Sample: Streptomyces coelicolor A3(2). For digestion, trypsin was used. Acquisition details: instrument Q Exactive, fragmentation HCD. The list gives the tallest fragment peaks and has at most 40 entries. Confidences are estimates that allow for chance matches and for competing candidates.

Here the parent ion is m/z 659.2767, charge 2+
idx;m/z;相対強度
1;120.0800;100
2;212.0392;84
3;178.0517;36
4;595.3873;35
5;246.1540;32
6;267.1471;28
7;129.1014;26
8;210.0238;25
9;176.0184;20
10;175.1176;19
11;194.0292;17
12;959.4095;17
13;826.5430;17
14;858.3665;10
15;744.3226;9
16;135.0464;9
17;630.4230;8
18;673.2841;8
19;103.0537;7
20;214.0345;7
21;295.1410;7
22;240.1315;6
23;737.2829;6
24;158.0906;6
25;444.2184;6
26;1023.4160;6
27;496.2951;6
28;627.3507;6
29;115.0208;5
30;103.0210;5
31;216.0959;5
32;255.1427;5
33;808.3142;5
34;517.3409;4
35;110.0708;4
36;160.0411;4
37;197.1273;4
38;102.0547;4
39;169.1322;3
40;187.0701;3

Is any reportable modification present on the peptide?
Yes, it has oxidation on M8.

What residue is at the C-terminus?
Arginine (R).

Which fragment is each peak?
m/z 175.1176: y1 +R
m/z 246.1540: y2 +A
m/z 737.2829: y6
m/z 808.3142: y7 +A
m/z 1023.4160: y9 +TN
m/z 295.1410: b2 +FF
m/z 158.0906: y1-NH3
m/z 444.2184: y4-CH4SO
m/z 673.2841: y6-CH4SO
m/z 744.3226: y7-CH4SO
m/z 858.3665: y8-CH4SO
m/z 959.4095: y9-CH4SO
m/z 267.1471: a2
m/z 120.0800: imm F

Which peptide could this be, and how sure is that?
- FFTNANDM[Oxidation]DAR - 99%

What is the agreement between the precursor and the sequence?
The m/z should be 659.2801 in theory, so the error is -5.1 ppm.